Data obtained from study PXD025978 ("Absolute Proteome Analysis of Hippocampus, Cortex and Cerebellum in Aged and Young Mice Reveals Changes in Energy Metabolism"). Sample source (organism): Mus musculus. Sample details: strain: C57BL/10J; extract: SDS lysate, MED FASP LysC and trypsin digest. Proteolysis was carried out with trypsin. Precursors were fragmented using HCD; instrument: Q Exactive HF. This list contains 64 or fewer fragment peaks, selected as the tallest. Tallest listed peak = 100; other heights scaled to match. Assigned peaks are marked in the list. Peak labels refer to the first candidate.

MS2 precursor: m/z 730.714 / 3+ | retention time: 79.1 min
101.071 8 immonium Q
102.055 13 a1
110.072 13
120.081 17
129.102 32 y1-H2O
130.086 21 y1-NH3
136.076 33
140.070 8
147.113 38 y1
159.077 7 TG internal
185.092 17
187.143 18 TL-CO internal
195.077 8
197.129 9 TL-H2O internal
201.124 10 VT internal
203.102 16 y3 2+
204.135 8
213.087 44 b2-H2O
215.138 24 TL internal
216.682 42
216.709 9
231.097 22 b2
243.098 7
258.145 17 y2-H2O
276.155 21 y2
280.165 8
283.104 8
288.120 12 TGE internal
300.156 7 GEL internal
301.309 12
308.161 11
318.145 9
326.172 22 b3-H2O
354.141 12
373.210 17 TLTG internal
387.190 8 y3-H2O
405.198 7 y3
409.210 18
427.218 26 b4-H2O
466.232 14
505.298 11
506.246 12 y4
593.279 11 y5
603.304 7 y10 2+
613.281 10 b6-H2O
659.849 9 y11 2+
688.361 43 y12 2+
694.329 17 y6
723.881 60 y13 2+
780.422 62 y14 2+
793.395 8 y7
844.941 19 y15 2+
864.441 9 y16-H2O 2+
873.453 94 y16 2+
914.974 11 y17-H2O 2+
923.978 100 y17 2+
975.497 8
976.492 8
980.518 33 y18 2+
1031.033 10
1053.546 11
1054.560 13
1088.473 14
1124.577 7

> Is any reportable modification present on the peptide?
Nope.

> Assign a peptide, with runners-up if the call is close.
ETLTGELAGLRQQVTSTEEK, secure

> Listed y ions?
y1, y2, y3, y4, y5, y6, y7, y10, y11, y12, y13, y14, y15, y16, y17 and y18.

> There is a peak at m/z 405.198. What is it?
The signal at m/z 405.198 is annotated y3: the last 3 residues (EEK), charge 1+.

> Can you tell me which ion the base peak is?
The identity of the m/z 923.978 peak is y17 2+: the last 17 residues (TGELAGLRQQVTSTEEK), charge 2+.